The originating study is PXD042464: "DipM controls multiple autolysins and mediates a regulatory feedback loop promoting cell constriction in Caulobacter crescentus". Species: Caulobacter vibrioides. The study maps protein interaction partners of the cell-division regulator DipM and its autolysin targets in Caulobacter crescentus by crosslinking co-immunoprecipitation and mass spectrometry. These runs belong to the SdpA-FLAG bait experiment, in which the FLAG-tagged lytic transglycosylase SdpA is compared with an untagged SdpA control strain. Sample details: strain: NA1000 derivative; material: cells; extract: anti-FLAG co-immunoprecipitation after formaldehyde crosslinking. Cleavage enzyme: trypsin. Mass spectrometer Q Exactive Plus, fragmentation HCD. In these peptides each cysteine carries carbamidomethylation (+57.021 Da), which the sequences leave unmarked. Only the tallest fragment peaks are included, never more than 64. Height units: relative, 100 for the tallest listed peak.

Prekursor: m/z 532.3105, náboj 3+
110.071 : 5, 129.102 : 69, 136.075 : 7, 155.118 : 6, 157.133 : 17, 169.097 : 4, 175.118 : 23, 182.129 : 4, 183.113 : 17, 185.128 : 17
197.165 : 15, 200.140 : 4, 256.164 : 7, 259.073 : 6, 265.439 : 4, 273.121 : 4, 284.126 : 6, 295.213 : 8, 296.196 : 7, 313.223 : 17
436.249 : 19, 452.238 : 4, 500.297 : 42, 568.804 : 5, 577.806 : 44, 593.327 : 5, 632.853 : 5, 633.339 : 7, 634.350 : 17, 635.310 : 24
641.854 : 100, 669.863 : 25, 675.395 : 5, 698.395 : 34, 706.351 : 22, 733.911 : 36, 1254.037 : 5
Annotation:
- y6, 675.395
- y9++, 500.297
- y11++, 593.327
- y12++, 641.854
- y13++, 698.395
- y14++, 733.911
- b2, 200.140
- b3, 313.223
- y1-H2O, 129.102
- y12-H2O++, 632.853
- y12-NH3++, 633.339
- b2-H2O, 182.129
- b2-NH3, 183.113
- b3-H2O, 295.213
- b3-NH3, 296.196
- internal AL-CO, 157.133
- internal PA, 169.097
- internal AL, 185.128
- internal PAD, 284.126
Plausible peptides:
1) KALPADAPRPGAFRK (probable, 90%)
Formula: C72H119N23O18 | Mass error: -0.4 ppm | Cleavages seen: 6 of 14 | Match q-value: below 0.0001 | Protein: Large ribosomal subunit protein uL3 (rplC, Q9A8V3) | Residues: 215-229